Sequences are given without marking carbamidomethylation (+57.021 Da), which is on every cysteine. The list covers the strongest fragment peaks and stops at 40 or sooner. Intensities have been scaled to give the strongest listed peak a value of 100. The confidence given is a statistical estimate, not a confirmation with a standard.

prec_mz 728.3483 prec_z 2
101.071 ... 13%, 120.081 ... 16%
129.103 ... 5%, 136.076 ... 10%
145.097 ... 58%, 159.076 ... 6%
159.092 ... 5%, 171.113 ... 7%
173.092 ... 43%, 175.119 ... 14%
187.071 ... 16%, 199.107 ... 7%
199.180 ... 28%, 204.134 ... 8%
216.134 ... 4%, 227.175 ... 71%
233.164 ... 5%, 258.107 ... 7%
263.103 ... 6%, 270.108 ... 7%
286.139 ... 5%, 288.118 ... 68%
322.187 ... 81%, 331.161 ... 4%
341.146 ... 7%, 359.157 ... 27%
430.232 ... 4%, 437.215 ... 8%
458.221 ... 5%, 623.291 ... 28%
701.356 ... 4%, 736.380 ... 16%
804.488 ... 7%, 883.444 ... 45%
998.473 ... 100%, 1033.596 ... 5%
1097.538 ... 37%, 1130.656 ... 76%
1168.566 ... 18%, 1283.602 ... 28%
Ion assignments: y1 +R at 175.119; y2 +F at 322.187; y3 +D at 437.215; y4 +W at 623.291; y5 +I at 736.380; y6 +F at 883.444; y7 +D at 998.473; y8 +V at 1097.538; y9 +A at 1168.566; y10 +D at 1283.602; b2 +TA at 173.092; b3 +D at 288.118; b4 +A at 359.157; b5 +V at 458.221; b3-H2O at 270.108; b4-H2O at 341.146; a2 at 145.097; a4 at 331.161; a5 at 430.232; AD-CO internal at 159.076; AV internal at 171.113; AD internal at 187.071; ADA internal at 258.107; DF internal at 263.103; DAV internal at 286.139; imm. F at 120.081; imm. W at 159.092
Ranking:
1) TADAVDFIWDFR, 99%
Elemental formula: C68H94N16O20
Precursor error: -0.7 ppm
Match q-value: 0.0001
Taxon: Danio rerio
Residues whose order the peaks leave open: T1-A2

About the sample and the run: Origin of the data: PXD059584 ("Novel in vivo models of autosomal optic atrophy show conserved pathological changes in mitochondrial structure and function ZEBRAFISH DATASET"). The sample was obtained from Danio rerio. Experimental condition: material: larval heads. Protease: trypsin. The instrument in this experiment was Q Exactive. Charge deconvolution was applied to those fragments whose charge was readable.